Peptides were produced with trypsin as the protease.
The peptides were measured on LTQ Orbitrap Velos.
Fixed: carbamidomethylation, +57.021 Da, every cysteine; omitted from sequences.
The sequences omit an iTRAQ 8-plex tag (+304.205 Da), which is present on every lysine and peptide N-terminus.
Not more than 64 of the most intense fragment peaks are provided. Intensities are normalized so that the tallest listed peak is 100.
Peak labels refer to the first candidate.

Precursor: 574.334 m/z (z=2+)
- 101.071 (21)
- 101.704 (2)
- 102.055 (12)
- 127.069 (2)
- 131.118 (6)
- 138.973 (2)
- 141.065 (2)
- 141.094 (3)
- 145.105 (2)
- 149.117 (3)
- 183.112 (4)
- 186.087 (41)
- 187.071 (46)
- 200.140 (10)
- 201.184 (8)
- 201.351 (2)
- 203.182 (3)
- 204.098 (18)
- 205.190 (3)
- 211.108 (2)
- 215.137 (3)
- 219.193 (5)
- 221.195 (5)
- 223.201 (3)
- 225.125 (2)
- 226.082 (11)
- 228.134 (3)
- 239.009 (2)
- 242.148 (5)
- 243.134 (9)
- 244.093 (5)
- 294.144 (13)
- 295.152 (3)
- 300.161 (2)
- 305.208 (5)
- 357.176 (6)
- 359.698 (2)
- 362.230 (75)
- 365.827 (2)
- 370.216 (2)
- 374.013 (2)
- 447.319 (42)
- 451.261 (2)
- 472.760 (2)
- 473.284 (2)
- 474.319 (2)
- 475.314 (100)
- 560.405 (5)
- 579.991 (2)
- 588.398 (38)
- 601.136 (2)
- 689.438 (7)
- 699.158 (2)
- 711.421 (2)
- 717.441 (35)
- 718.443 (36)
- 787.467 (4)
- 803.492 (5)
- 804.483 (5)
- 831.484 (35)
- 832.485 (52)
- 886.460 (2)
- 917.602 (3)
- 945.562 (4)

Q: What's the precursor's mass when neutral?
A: 1146.653 Da, calculated as (m/z − 1.00728) × 2.

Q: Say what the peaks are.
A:
- 204.10: y2 +QG
- 362.23: b1 +G
- 475.31: b2 +I
- 588.40: b3 +L
- 717.44: b4 +E
- 831.48: b5 +N
- 186.09: y2-H2O
- 187.07: y2-NH3
- 447.32: a2
- 560.41: a3
- 803.49: a5
- 200.14: int NL-CO
- 215.14: int LE-CO
- 226.08: int EN-H2O
- 228.13: int NL
- 242.15: int LQ
- 243.13: int LE
- 244.09: int EN
- 357.18: int LEN
- 101.07: Q immonium
- 102.06: E immonium
- 305.21: intact tag

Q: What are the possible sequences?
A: GILENLQG
Confidence: very likely, 95%
Alternative assignments: none